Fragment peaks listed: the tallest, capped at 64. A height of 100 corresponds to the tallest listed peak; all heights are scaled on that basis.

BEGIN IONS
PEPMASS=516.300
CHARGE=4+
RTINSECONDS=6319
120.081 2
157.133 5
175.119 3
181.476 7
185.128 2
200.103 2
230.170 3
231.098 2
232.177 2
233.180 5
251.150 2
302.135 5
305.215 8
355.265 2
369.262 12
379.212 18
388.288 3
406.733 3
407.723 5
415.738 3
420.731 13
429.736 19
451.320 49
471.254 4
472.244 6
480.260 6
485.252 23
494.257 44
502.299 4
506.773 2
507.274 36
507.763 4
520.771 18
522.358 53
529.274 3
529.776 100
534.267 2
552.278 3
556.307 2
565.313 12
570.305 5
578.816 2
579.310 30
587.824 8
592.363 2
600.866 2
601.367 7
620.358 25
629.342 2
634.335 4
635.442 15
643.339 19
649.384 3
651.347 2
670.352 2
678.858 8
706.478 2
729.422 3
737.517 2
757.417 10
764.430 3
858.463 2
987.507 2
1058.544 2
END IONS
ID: (tmtpro)-SDIHTEAVQAALAK(tmtpro)
Conf.: very strong
Modifications: a TMTpro tag on the N-terminus and a TMTpro tag on K14
Share of listed intensity explained: 80%
Bonds covered: 12 of 13
Precursor neutral mass: 2061.171 Da
Marked peaks: 529.776 (b7^2), 522.358 (y2), 451.320 (y1), 494.257 (b6^2), 507.274 (b2), 579.310 (b8^2), 620.358 (b3), 485.252 (b6-H2O^2), 643.339 (b9^2), 429.736 (b5^2), 379.212 (b4^2), 520.771 (b7-H2O^2), 635.442 (y3), 420.731 (b5-H2O^2), 757.417 (b4), 678.858 (b10^2), 305.215 (tag ion), 157.133 (internal AL-CO), 570.305 (b8-H2O^2), 302.135 (internal TEA), 634.335 (b9-H2O^2), 729.422 (a4), 706.478 (y4), 185.128 (internal AL), 251.150 (internal IH), 987.507 (b6), 1058.544 (b7), 231.098 (internal TE), 592.363 (a3), 200.103 (internal QA), 858.463 (b5)

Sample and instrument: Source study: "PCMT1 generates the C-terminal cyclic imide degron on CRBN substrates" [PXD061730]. Organisms in this study: Homo sapiens and Mus musculus. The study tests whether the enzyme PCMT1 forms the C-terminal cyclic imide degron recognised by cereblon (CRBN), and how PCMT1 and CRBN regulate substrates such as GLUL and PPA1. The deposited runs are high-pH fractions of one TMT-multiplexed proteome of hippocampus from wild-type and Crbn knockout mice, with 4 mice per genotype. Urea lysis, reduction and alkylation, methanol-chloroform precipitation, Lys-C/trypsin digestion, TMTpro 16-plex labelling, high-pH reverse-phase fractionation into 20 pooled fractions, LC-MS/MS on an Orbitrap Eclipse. Digestion protease: trypsin. Data were collected with HCD fragmentation on Orbitrap Eclipse.